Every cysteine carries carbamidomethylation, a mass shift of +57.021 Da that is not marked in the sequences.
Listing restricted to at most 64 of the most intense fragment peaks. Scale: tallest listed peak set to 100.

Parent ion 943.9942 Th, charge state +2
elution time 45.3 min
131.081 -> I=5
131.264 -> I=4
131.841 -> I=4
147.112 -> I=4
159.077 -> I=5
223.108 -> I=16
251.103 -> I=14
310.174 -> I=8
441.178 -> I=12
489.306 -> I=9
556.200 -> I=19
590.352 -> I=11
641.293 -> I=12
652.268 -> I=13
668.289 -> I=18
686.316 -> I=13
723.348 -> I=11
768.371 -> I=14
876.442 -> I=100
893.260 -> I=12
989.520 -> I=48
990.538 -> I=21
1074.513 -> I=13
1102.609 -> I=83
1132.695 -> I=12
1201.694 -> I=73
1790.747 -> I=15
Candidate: SAENGNIVIIGGGDTATVAK
Confidence: good
Next best: none close
Chemical formula: C79H135N23O30; Mass error: -0.4 ppm; Intensity explained: 71%; Backbone bonds with an ion: 8 of 19; Source protein: Phosphoglycerate kinase (PGK1, P46273); Residues: 361-380; Protein's organism: Candida albicans
Fragment ions:
876.442	y(10)
1102.609	y(12)
1201.694	y(13)
989.520	y(11)
556.200	b(6)-NH3
668.289	b(7)-H2O
686.316	b(7)
441.178	b(5)-H2O
590.352	y(6)
489.306	y(5)
159.077	b(2)
131.081	a(2)
147.112	y(1)

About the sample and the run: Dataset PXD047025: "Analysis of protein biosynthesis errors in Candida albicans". The sample was sourced from Candida albicans. Sample details: strain: T0; genotype: wild type; material: cells; medium: YPD; time: exponential phase (OD 1.0-1.5). Proteins were digested with trypsin. MS instrument: Q Exactive.